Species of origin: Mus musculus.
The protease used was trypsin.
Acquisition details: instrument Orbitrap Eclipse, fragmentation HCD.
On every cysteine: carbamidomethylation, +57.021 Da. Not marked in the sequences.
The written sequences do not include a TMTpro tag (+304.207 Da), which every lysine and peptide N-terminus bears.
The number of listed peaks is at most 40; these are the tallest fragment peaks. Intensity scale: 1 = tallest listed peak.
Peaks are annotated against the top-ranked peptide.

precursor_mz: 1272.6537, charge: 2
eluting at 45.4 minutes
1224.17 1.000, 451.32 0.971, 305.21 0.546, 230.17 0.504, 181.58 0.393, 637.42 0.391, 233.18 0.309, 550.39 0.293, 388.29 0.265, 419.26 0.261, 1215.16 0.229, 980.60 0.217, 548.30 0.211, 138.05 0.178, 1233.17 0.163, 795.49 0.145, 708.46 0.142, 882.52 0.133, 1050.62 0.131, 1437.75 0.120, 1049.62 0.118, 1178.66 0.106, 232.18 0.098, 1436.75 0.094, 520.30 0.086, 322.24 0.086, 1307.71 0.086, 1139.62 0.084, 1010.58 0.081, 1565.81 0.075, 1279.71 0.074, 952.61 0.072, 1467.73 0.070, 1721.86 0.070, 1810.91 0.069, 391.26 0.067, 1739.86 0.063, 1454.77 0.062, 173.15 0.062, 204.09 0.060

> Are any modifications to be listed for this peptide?
Yes. Present: phosphorylation on S4.

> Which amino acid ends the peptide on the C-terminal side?
Residue: lysine (K).

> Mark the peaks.
451.32 y1+, 305.21 intact tag, 637.42 y3+, 550.39 y2+, 419.26 b1+, 980.60 b3+, 548.30 b2+, 795.49 y5+, 708.46 y4+, 882.52 y6+, 1050.62 b4-H3PO4+ isotope, 1437.75 b7-H3PO4+ isotope, 1049.62 b4-H3PO4+, 1178.66 b5-H3PO4+, 1436.75 b7-H3PO4+, 520.30 a2+, 1307.71 b6-H3PO4+, 1139.62 y8+, 1010.58 y7+, 952.61 a3+, 391.26 a1+

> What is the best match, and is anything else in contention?
1) NEKS(+79.97)EEEQSSASVK	firm

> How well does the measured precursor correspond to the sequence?
Calculated m/z 1272.6542 implies an error of -0.4 ppm.

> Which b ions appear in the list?
b1, b2 and b3.

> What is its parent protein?
Heterogeneous nuclear ribonucleoproteins C1/C2 (Hnrnpc, Q9Z204), residues 238 to 251.

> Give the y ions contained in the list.
y1, y2, y3, y4, y5, y6, y7 and y8.